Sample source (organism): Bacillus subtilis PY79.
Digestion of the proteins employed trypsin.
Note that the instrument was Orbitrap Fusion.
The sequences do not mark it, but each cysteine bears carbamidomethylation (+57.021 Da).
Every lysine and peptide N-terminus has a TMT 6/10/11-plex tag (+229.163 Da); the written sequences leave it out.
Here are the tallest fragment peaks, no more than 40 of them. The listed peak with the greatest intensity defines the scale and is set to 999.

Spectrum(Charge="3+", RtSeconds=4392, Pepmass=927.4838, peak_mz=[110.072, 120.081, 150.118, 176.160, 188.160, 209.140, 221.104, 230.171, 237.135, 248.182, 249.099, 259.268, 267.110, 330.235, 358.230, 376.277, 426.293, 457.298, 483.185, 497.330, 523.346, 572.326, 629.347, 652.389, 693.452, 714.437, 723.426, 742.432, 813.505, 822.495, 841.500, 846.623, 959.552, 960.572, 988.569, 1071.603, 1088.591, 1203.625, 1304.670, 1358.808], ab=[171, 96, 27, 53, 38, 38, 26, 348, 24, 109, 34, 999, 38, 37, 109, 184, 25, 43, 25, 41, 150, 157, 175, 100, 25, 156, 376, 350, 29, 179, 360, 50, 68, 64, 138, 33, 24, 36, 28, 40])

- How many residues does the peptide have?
  Its length is 21 residues.

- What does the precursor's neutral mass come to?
  The expression (m/z − 1.00728) × 3 evaluates to 2779.430 Da.

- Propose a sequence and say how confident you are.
    QVDGIVFM[+15.9949]GGNITDEHVAEFK	near certain

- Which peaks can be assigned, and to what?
  y1 = 376.277; y2 = 523.346; y3 = 652.389; y4 = 723.426; y5 = 822.495; y6 = 959.552; y7 = 1088.591; y8 = 1203.625; y9 = 1304.670; b1 = 358.230; b2 = 457.298; b3 = 572.326; b4 = 629.347; b5 = 742.432; b6 = 841.500; b7 = 988.569; b8-CH4SO = 1071.603; a1 = 330.235; a5 = 714.437; a6 = 813.505; a7 = 960.572; int(HV-CO) = 209.140; int(HV) = 237.135; int(EH-H2O) = 249.099; int(EH) = 267.110; int(TDEH) = 483.185; H immonium = 110.072; F immonium = 120.081; cleaved tag = 230.171

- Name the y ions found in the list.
  y1, y2, y3, y4, y5, y6, y7, y8 and y9.

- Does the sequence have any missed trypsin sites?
  No.

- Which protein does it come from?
  Catabolite control protein A (ccpA, P25144), residues 117 to 137.

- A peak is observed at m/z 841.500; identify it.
  The ion b6 accounts for m/z 841.500: the first 6 residues (QVDGIV), charge 1+.